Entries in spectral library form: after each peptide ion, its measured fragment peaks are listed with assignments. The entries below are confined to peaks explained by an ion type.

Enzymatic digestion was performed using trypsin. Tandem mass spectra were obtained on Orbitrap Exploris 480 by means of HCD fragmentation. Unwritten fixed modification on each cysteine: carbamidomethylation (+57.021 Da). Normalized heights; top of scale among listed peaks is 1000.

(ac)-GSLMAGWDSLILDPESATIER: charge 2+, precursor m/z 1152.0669
175.118[101] [y1]
272.159[52] [a3]
282.144[102] [b3-H2O]
300.154[402] [b3]
304.160[68] [y2]
431.194[420] [b4]
502.230[347] [b5]
518.292[95] [y4]
559.253[517] [b6]
676.359[64] [y6]
717.336[72] [a7]
745.332[257] [b7]
902.455[1000] [y8]
929.379[74] [b9-H2O]
947.397[120] [b9]
1017.482[549] [y9]
1042.466[148] [b10-H2O]
1113.544[44] [y10-NH3]
1130.566[597] [y10]
1243.651[435] [y11]
1356.741[103] [y12]
1443.773[128] [y13]
1558.794[206] [y14]
1744.886[52] [y15]
1801.906[135] [y16]
1872.924[65] [y17]
Conf.: firm

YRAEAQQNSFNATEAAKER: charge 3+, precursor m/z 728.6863
101.071[222] [Imm-Q]
102.055[101] [Imm-E]
120.081[607] [Imm-F]
136.076[90] [Imm-Y]
175.119[228] [y1]
262.118[69] [internal-FN]
303.143[72] [b2-NH3]
304.162[143] [y2]
320.171[69] [b2]
360.177[194] [b6++]
402.714[240] [y7++]
424.206[161] [b7++]
432.255[138] [y3]
438.231[155] [y8++]
472.715[86] [b8-NH3++]
481.228[199] [b8++]
495.253[181] [y9++]
503.296[185] [y4]
515.738[268] [b9-H2O++]
520.251[184] [b4]
524.743[450] [b9++]
568.786[143] [y10++]
574.331[405] [y5]
591.288[255] [b5]
612.303[125] [y11++]
646.788[106] [b11-NH3++]
655.299[128] [b11++]
669.323[94] [y12++]
682.304[136] [b12-NH3++]
690.817[324] [b12++]
703.373[488] [y6]
719.346[579] [b6]
722.686[409] [precursor-H2O+++]
723.013[1000] [precursor-NH3+++]
724.835[83] [y13-NH3++]
804.420[885] [y7]
847.404[444] [b7]
875.457[645] [y8]
961.446[266] [b8]
972.476[159] [y9-NH3]
989.500[963] [y9]
1030.472[139] [b9-H2O]
1048.481[359] [b9]
1136.568[340] [y10]
1195.548[205] [b10]
1223.602[210] [y11]
1309.588[86] [b11]
1337.641[134] [y12]
Conf.: firm

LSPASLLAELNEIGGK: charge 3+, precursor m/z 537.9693
102.055[652] [Imm-E]
129.102[1000] [y1-H2O]
147.113[154] [y1]
173.128[434] [a2]
201.123[430] [b2]
256.129[198] [internal-SPA]
261.156[496] [y3]
341.221[181] [a4]
357.176[131] [internal-ELN]
369.213[179] [b4]
374.239[311] [y4]
551.316[174] [b6-H2O]
553.336[197] [internal-PASLLA]
600.300[175] [y6-NH3]
617.320[671] [y6]
730.405[479] [y7]
859.449[618] [y8]
930.477[521] [y9]
1043.572[182] [y10]
Conf.: firm

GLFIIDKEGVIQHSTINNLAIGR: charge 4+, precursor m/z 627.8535
101.071[79] [Imm-Q]
102.055[115] [Imm-E]
110.071[88] [Imm-H]
120.081[546] [Imm-F]
143.117[320] [a2]
171.112[98] [b2]
175.119[142] [y1]
232.140[156] [y2]
233.165[93] [internal-LF-CO]
261.159[67] [internal-LF]
318.181[174] [b3]
345.223[342] [y3]
416.261[1000] [y4]
431.265[68] [b4]
529.349[97] [y5]
643.385[50] [y6]
768.425[55] [y14++]
780.097[54] [y21+++]
780.435[94] [y21+++ 13C]
810.936[78] [b15-H2O++]
819.934[69] [b15++]
867.477[50] [b16-H2O++]
876.483[84] [b16++]
933.511[193] [b17++]
982.011[86] [b18-NH3++]
990.529[346] [b18++]
Conf.: firm

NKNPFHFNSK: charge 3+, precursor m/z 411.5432
110.071[545] [Imm-H]
120.081[614] [Imm-F]
129.102[1000] [y1-H2O]
130.086[148] [y1-NH3]
147.113[182] [y1]
216.133[74] [y2-H2O]
225.134[80] [b2-H2O]
226.118[182] [b2-NH3]
234.145[181] [y2]
243.145[144] [b2]
285.133[69] [internal-FH]
316.661[148] [y5++]
339.175[48] [b3-H2O]
348.189[121] [y3]
357.188[152] [b3]
373.528[70] [y9+++]
390.193[78] [y6++]
405.868[229] [precursor-NH3+++]
406.201[269] [precursor-NH3+++ 13C]
437.218[69] [b4-NH3]
438.721[348] [y7++]
454.243[75] [b4]
491.730[52] [b8-NH3++]
492.231[57] [b8-NH3++ 13C]
495.256[352] [y4]
495.742[228] [y8++]
496.244[251] [y8++ 13C]
500.239[67] [b8++]
559.791[160] [y9++]
601.308[58] [b5]
632.314[422] [y5]
643.301[61] [internal-PFHFN]
779.388[79] [y6]
876.433[194] [y7]
Conf.: firm